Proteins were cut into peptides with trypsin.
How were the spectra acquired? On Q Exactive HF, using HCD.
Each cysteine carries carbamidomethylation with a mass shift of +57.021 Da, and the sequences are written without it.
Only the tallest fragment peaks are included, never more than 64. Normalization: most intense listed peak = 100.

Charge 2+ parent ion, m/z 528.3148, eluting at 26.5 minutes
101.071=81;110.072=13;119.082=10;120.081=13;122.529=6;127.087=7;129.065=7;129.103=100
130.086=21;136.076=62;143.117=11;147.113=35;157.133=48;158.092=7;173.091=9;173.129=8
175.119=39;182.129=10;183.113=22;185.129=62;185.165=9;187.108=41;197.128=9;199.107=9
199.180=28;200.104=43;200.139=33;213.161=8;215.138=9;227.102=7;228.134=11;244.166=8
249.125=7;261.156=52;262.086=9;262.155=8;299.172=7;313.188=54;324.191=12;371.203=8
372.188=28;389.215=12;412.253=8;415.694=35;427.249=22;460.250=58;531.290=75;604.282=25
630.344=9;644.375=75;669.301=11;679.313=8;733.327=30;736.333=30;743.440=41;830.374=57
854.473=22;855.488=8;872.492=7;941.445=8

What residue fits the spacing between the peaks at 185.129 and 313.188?
Spacing 128.059 -> glutamine (Q), residue mass 128.059.

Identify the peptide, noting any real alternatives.
LAQVLAAQNK - 99%

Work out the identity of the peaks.
Imm-Q 101.071, y1-H2O 129.103, y1-NH3 130.086, y1 147.113, a2 157.133, b2 185.129, y2 261.156, int(AQV) 299.172, b3 313.188, y3-H2O 371.203, y3-NH3 372.188, y3 389.215, b4 412.253, y4 460.250, y5 531.290, y6 644.375, y7 743.440, y8-NH3 854.473

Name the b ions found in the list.
b2, b3 and b4.